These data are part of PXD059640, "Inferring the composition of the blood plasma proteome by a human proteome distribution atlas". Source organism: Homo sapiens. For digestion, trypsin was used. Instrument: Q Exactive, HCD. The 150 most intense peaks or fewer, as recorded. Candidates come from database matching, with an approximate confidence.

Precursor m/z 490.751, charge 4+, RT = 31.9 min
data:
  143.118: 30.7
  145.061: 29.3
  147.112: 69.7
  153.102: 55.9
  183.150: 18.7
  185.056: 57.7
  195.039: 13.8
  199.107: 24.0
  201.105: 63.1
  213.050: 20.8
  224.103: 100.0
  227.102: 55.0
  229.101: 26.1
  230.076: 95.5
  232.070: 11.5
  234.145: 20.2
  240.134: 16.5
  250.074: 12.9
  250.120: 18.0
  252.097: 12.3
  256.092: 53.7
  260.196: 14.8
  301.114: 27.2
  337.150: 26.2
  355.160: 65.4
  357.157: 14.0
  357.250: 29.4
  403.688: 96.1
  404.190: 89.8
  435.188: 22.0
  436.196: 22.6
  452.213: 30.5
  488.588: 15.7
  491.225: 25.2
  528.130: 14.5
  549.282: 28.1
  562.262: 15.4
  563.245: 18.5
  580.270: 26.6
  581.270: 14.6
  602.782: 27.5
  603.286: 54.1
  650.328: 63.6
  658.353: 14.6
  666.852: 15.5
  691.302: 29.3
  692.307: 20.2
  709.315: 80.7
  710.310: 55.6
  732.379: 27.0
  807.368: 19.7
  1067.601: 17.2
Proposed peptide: DNAVPMQHNNRPTQPLK
Match probability: 99%
Could also be: n/a
Mods: none
Chemical formula: C82H134N28O26S
Share of listed intensity explained: 18%
Backbone bonds with an ion: 7 of 16
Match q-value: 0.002
Protein: Carbonic anhydrase 1 (CA1, P00915)
Species: Homo sapiens
Precursor neutral mass: 1958.975 Da
Order not fixed by the main ion series: D1-N2, V4-P5, M6-H8, N9-Q14
Ions assigned:
| m/z | ion |
|---|---|
| 147.112 | y1 |
| 213.050 | b2-17 |
| 230.076 | b2 |
| 260.196 | y2 |
| 301.114 | b3 |
| 357.157 | int(PMQ) |
| 357.250 | y3 |
| 488.588 | y12^3 |
| 732.379 | y12^2 |
| 1067.601 | y9 |